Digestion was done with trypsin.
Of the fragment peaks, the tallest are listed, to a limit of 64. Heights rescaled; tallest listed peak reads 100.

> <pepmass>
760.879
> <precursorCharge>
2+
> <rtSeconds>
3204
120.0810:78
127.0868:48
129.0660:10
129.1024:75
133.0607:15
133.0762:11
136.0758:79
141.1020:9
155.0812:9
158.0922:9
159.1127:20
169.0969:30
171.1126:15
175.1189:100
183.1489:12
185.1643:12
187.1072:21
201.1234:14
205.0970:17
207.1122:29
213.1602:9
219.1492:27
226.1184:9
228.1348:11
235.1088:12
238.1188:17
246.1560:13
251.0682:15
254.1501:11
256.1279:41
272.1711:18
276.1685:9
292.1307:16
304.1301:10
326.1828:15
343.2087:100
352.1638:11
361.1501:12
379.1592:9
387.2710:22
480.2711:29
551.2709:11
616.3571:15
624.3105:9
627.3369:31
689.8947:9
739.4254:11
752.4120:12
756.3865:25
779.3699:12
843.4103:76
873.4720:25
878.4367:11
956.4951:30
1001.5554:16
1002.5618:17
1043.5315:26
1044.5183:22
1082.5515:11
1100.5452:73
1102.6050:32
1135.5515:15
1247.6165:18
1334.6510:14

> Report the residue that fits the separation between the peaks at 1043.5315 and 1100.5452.
The two peaks differ by 57.0137; this matches glycine (G), residue mass 57.0215.

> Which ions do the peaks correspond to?
- 175.12: y1+
- 246.16: y2+
- 343.21: y3+
- 480.27: y4+
- 627.34: y5+
- 756.39: y6+
- 843.41: y7+
- 956.50: y8+
- 1043.53: y9+
- 1100.55: y10+
- 1247.62: y11+
- 624.31: y11++
- 1334.65: y12+
- 187.11: b2+
- 158.09: y1-NH3+
- 326.18: y3-NH3+
- 169.10: b2-H2O+
- 256.13: b3-H2O+
- 159.11: a2+
- 201.12: int SL
- 205.10: int FG
- 207.11: int SF-CO
- 235.11: int SF
- 292.13: int SFG
- 379.16: int SSFG
- 120.08: imm F

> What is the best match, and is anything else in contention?
VSSFGSLSEFHPAR (very strong)

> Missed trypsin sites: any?
None.

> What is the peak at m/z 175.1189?
Peak m/z 175.1189 -> y1+: the last residue (R), charge 1+.